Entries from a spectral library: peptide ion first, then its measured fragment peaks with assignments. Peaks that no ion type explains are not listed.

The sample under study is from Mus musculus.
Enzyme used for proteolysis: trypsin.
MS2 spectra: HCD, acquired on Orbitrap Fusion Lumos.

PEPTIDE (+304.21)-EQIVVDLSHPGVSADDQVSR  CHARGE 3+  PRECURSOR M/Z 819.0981
110.071 453 H immonium
155.081 50 internal PG
175.119 82 y1
213.160 30 internal IV
215.102 19 internal VD
235.119 27 internal HP
242.150 15 internal QI
245.124 21 y2-NH3
254.150 28 internal PGV
262.151 31 y2
305.214 34 tag ion
314.171 44 internal VVD
338.183 25 internal LSH
341.181 23 internal PGVS
406.264 15 a1
434.257 85 b1
471.270 23 y4-H2O
472.250 26 y4-NH3
489.278 237 y4
562.316 189 b2
565.778 61 y11²⁺
604.306 203 y5
625.302 67 y12-H2O²⁺
634.304 27 y12²⁺
647.404 48 a3
654.367 35 b9-H2O²⁺
675.400 418 b3
719.333 25 y6
774.468 230 b4
789.943 18 b12²⁺
790.371 59 y7
813.093 28 precursor-H2O³⁺
873.537 147 b5
877.402 157 y8
976.470 51 y9
988.564 326 b6
1033.493 179 y10
1101.644 99 b7
1112.531 83 y11-H2O
1130.545 1000 y11
1160.690 31 a8
1170.668 136 b8-H2O
1188.682 159 b8
1267.602 52 y12
1354.635 38 y13
1582.746 28 y15
1681.818 34 y16
Posterior probability: 0.99

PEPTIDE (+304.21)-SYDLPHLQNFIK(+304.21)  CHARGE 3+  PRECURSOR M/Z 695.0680
110.071 147 H immonium
120.081 70 F immonium
136.076 47 Y immonium
183.149 38 internal LP-CO
207.124 124 internal PH-CO
211.144 40 internal LP
235.119 142 internal PH
242.150 57 internal LQ
305.215 190 tag ion
348.203 76 internal LPH
392.246 39 b1
451.320 837 y1
476.264 35 internal PHLQ
509.271 515 b6²⁺
555.310 38 b2
564.405 287 y2
565.814 94 b7²⁺
629.843 111 b8²⁺
650.886 108 y8²⁺
670.337 843 b3
686.863 134 b9²⁺
707.432 65 y9²⁺
711.474 160 y3
737.375 37 internal PHLQNF
755.426 51 a4
760.397 91 b10²⁺
783.422 1000 b4
808.491 44 y4-NH3
825.519 261 y4
880.474 85 b5
936.549 82 y5-NH3
953.579 168 y5
989.539 47 a6
1017.534 100 b6
1066.660 89 y6
1203.718 38 y7
1300.767 47 y8
Posterior probability: 0.99

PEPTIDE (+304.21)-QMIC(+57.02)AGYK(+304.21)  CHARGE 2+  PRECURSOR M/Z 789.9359
305.215 436 tag ion
405.278 308 a1
433.274 1000 b1
451.321 633 y1
536.321 152 a2
564.315 832 b2
614.385 172 y2
649.404 184 a3
671.405 585 y3
677.398 636 b3
742.443 394 y4
809.439 136 a4
837.428 629 b4
885.444 127 y5-NH3
902.474 645 y5
908.471 289 b5
965.483 326 b6
1015.554 226 y6
1100.553 223 a7
1128.550 278 b7
1146.590 267 y7
Posterior probability: 0.99

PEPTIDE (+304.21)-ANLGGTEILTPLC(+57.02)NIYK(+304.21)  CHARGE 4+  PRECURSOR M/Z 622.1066
102.055 87 E immonium
136.076 231 Y immonium
305.216 165 tag ion
371.176 88 internal PLC(+57.02)
376.253 88 b1
388.165 64 internal LC(+57.02)N
451.321 992 y1
485.220 100 internal PLC(+57.02)N
490.294 302 b2
598.302 59 internal PLC(+57.02)NI
603.382 132 b3
606.346 137 y7²⁺
614.384 1000 y2
660.405 148 b4
717.429 156 b5
727.474 63 y3
800.463 127 b6-H2O
818.478 114 b6
841.509 79 y4
929.499 74 b7-H2O
947.514 402 b7
1060.596 77 b8
1173.680 72 b9
1274.738 70 b10
Posterior probability: 0.99